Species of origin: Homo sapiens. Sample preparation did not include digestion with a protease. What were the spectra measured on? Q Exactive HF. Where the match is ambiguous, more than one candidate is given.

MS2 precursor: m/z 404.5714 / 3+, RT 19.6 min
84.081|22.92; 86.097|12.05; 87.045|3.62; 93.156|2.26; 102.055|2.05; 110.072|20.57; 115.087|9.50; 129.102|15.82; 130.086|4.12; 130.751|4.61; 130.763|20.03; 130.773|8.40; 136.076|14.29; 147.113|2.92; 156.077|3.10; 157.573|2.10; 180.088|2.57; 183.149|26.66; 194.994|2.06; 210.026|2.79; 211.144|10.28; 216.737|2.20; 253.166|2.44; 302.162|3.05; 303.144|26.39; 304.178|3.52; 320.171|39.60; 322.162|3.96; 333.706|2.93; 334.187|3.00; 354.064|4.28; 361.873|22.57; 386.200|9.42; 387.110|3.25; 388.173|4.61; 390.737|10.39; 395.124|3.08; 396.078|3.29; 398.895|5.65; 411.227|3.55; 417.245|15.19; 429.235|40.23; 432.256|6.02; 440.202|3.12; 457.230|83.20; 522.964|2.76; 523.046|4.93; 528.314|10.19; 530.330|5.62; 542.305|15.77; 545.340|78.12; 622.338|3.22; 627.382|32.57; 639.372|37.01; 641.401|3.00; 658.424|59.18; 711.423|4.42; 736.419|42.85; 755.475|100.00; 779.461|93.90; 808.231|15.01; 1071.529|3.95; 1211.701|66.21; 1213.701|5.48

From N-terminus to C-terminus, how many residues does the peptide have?
9 amino acid residues.

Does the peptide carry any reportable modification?
No, none.

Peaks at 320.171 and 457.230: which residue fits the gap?
A gap of 137.059 fits histidine (H), residue mass 137.059.

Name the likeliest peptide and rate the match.
YRHPLIREK
ID confidence: confident

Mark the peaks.
147.113 y1
432.256 y3
545.340 y4
658.424 y5
755.475 y6
320.171 b2
457.230 b3
334.187 b5^2
129.102 y1-H2O
130.086 y1-NH3
528.314 y4-NH3
641.401 y5-NH3
302.162 b2-H2O
303.144 b2-NH3
440.202 b3-NH3
429.235 a3
398.895 precursor-NH3^3
1211.701 precursor
183.149 int. PL-CO
211.144 int. PL
84.081 immonium K-NH3
86.097 immonium L/I
102.055 immonium E
110.072 immonium H
136.076 immonium Y

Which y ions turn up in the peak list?
y1, y3, y4, y5 and y6.

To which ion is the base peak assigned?
The peak at m/z 755.475 is assigned to y6, which represents the last 6 residues (PLIREK), charge 1+.

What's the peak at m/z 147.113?
The identity of the m/z 147.113 peak is y1: the last residue (K), charge 1+.